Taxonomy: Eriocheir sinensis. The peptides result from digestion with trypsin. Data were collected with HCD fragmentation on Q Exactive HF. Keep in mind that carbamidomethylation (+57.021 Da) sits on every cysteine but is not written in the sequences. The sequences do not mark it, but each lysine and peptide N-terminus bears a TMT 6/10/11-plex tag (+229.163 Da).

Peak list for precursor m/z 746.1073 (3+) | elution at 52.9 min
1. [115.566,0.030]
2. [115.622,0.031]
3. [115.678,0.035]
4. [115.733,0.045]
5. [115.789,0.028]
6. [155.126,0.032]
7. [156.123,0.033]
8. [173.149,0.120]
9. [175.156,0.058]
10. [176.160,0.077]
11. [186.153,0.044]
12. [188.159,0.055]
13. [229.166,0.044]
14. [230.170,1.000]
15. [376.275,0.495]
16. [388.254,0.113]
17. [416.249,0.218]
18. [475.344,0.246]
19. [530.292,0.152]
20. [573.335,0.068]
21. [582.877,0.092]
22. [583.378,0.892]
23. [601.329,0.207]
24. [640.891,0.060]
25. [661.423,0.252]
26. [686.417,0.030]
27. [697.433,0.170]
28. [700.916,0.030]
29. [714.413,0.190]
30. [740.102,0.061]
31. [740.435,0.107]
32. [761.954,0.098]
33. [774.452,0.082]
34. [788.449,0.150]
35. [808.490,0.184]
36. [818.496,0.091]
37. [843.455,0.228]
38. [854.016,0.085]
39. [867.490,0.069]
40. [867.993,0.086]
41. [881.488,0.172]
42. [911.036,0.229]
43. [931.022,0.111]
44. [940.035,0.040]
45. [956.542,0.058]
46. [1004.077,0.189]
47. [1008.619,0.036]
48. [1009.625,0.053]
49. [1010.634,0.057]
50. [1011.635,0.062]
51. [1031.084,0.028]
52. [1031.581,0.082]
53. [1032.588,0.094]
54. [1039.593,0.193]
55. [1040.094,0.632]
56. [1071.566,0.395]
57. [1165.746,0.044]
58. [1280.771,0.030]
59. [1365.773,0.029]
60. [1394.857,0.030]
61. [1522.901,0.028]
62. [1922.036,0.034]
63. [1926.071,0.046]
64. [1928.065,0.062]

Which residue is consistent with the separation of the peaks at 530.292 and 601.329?
Observed 71.037, residue mass 71.037, matched to alanine (A).

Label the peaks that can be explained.
376.275 y(1), 475.344 y(2), 661.423 y(3), 808.490 y(4), 1165.746 y(5), 583.378 y(5)++, 1280.771 y(6), 640.891 y(6)++, 697.433 y(7)++, 1522.901 y(8), 761.954 y(8)++, 818.496 y(9)++, 854.016 y(10)++, 911.036 y(11)++, 416.249 b(1), 530.292 b(2), 601.329 b(3), 714.413 b(4), 843.455 b(5), 956.542 b(6), 1071.566 b(7), 788.449 b(9)++, 881.488 b(10)++, 931.022 b(11)++, 388.254 a(1), 573.335 a(3), 686.417 a(4), 740.102 precursor-H2O+++, 740.435 precursor-NH3+++, 230.170 cleaved tag

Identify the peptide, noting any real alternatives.
WNAIELDKFWVK (99%)

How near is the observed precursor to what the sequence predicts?
The deviation from the calculated m/z of 746.1081 is -1.1 ppm.

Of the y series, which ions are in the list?
y1, y2, y3, y4, y5, y6, y7, y8, y9, y10 and y11.